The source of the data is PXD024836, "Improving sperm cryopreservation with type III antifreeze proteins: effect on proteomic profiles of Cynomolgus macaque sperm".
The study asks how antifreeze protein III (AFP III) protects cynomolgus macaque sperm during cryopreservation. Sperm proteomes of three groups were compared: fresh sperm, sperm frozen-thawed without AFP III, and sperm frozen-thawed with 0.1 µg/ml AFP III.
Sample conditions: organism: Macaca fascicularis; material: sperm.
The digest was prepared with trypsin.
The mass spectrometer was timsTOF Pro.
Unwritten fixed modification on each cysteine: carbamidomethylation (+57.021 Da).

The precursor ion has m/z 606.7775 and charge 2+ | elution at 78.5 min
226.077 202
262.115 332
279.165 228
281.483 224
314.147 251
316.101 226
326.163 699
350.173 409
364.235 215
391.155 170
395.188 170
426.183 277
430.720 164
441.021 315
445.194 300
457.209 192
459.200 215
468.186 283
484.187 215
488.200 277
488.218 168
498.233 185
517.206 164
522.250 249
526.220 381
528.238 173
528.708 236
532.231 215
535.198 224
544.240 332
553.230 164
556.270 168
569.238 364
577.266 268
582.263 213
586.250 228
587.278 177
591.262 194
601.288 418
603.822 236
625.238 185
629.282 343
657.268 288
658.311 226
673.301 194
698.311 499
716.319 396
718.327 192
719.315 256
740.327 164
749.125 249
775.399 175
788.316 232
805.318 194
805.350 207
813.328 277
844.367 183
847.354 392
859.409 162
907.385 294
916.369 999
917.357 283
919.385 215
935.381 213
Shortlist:
* FNEPLDMSLF	high
Mods: none
Elemental formula: C56H81N11O17S
Precursor error: -10.6 ppm
Share of listed intensity explained: 26%
Cleavages seen: 7 of 9
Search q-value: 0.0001
Neutral mass: 1211.540 Da
Termini: one end was not made by the enzyme
Residues whose order the peaks leave open: F1-N2, L9-F10
Fragment ions: y(2)+ 279.17, b(2)+ 262.12, b(3)+ 391.16, b(4)+ 488.20, b(5)+ 601.29, b(6)+ 716.32, b(7)+ 847.35, b(6)-H2O+ 698.31, b(8)-H2O+ 916.37, b(8)-NH3+ 917.36, int PLDMS 544.24